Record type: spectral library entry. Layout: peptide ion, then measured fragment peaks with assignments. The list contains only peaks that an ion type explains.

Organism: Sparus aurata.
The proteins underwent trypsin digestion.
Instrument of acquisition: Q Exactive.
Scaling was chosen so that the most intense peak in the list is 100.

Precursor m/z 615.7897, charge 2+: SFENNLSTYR
mz=86.10; intensity=100; ann=Imm-L/I
mz=87.06; intensity=7; ann=Imm-N
mz=102.05; intensity=12; ann=Imm-E
mz=112.09; intensity=4; ann=Imm-R-NH3
mz=120.08; intensity=44; ann=Imm-F
mz=136.08; intensity=25; ann=Imm-Y
mz=158.09; intensity=8; ann=y1-NH3
mz=173.13; intensity=7; ann=int. LS-CO
mz=175.12; intensity=25; ann=y1
mz=183.11; intensity=3; ann=int. LS-H2O
mz=201.12; intensity=9; ann=int. LS
mz=207.11; intensity=59; ann=a2
mz=235.11; intensity=16; ann=b2
mz=338.18; intensity=4; ann=y2
mz=439.23; intensity=7; ann=y3
mz=526.26; intensity=23; ann=y4
mz=639.34; intensity=9; ann=y5
mz=753.38; intensity=8; ann=y6
mz=867.43; intensity=17; ann=y7
mz=978.46; intensity=3; ann=y8-H2O
mz=979.44; intensity=5; ann=y8-NH3
mz=996.47; intensity=18; ann=y8
Chance of being right: 0.99

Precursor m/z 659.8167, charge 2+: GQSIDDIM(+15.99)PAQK
mz=101.07; intensity=27; ann=Imm-Q
mz=104.05; intensity=17; ann=Imm-M
mz=129.10; intensity=100; ann=y1-H2O
mz=130.09; intensity=19; ann=y1-NH3
mz=147.11; intensity=35; ann=y1
mz=158.09; intensity=8; ann=a2
mz=169.06; intensity=20; ann=b2-NH3
mz=186.09; intensity=37; ann=b2
mz=255.11; intensity=17; ann=b3-H2O
mz=256.09; intensity=5; ann=b3-NH3
mz=258.14; intensity=9; ann=y2-NH3
mz=273.12; intensity=14; ann=b3
mz=275.17; intensity=6; ann=y2
mz=297.15; intensity=7; ann=int. PAQ
mz=344.14; intensity=5; ann=int. IDD
mz=443.26; intensity=42; ann=y4
mz=526.30; intensity=5; ann=y5-CH4SO
mz=590.29; intensity=10; ann=y5
mz=818.40; intensity=23; ann=y7
mz=869.43; intensity=12; ann=y8-CH4SO
mz=933.43; intensity=20; ann=y8
mz=1069.55; intensity=9; ann=y10-CH4SO
mz=1133.55; intensity=10; ann=y10
Chance of being right: 0.99

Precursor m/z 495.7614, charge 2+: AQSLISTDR
mz=74.06; intensity=13; ann=Imm-T
mz=84.04; intensity=17; ann=Imm-Q-NH3
mz=86.10; intensity=100; ann=Imm-L/I
mz=88.04; intensity=25; ann=Imm-D
mz=101.07; intensity=14; ann=Imm-Q
mz=112.09; intensity=5; ann=Imm-R-NH3
mz=157.11; intensity=4; ann=y1-H2O
mz=158.09; intensity=5; ann=y1-NH3
mz=172.11; intensity=7; ann=a2
mz=175.12; intensity=41; ann=y1
mz=183.08; intensity=45; ann=b2-NH3
mz=200.10; intensity=68; ann=b2
mz=269.12; intensity=21; ann=b3-H2O
mz=270.11; intensity=6; ann=b3-NH3
mz=273.12; intensity=8; ann=y2-NH3
mz=287.13; intensity=19; ann=b3
mz=391.19; intensity=7; ann=y3
mz=451.24; intensity=9; ann=y8-H2O++
mz=461.20; intensity=4; ann=y4-NH3
mz=478.22; intensity=41; ann=y4
mz=591.31; intensity=39; ann=y5
mz=704.39; intensity=17; ann=y6
mz=773.41; intensity=4; ann=y7-H2O
mz=791.42; intensity=75; ann=y7
mz=902.45; intensity=4; ann=y8-NH3
Chance of being right: 0.90

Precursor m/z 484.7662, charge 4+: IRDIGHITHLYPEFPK
mz=136.08; intensity=100; ann=Imm-Y
mz=147.11; intensity=23; ann=y1
mz=167.09; intensity=4; ann=int. GH-CO
mz=195.09; intensity=5; ann=int. GH
mz=199.11; intensity=11; ann=int. PE-CO
mz=211.12; intensity=11; ann=int. TH-CO
mz=215.14; intensity=3; ann=int. IT
mz=223.15; intensity=5; ann=int. HI-CO
mz=226.15; intensity=12; ann=y2-H2O
mz=227.10; intensity=35; ann=int. PE
mz=239.11; intensity=3; ann=int. TH
mz=244.16; intensity=55; ann=y2
mz=245.13; intensity=4; ann=int. FP
mz=251.15; intensity=6; ann=int. HI
mz=253.16; intensity=3; ann=b2-NH3
mz=308.17; intensity=3; ann=int. IGH
mz=309.17; intensity=21; ann=y5++
mz=346.69; intensity=11; ann=b6++
mz=348.53; intensity=6; ann=b9+++
mz=352.20; intensity=6; ann=int. HIT
mz=374.17; intensity=17; ann=int. PEF
mz=385.22; intensity=14; ann=b3
mz=390.16; intensity=3; ann=int. YPE
mz=391.23; intensity=25; ann=y3
mz=403.24; intensity=5; ann=b7++
mz=444.75; intensity=11; ann=b8-H2O++
mz=453.76; intensity=15; ann=b8++
mz=513.28; intensity=25; ann=b9-H2O++
mz=515.77; intensity=3; ann=y8++
mz=520.28; intensity=6; ann=y4
mz=522.29; intensity=49; ann=b9++
mz=555.32; intensity=11; ann=b5
mz=578.83; intensity=18; ann=b10++
mz=617.33; intensity=54; ann=y5
mz=660.36; intensity=10; ann=b11++
mz=660.86; intensity=11; ann=b11++ isotope
mz=664.39; intensity=3; ann=a6
mz=692.38; intensity=14; ann=b6
mz=773.41; intensity=5; ann=b13++
mz=773.91; intensity=6; ann=b13++ isotope
mz=777.47; intensity=8; ann=a7
mz=780.39; intensity=10; ann=y6
mz=805.46; intensity=19; ann=b7
mz=878.52; intensity=3; ann=a8
mz=888.50; intensity=23; ann=b8-H2O
mz=906.51; intensity=15; ann=b8
Chance of being right: 0.99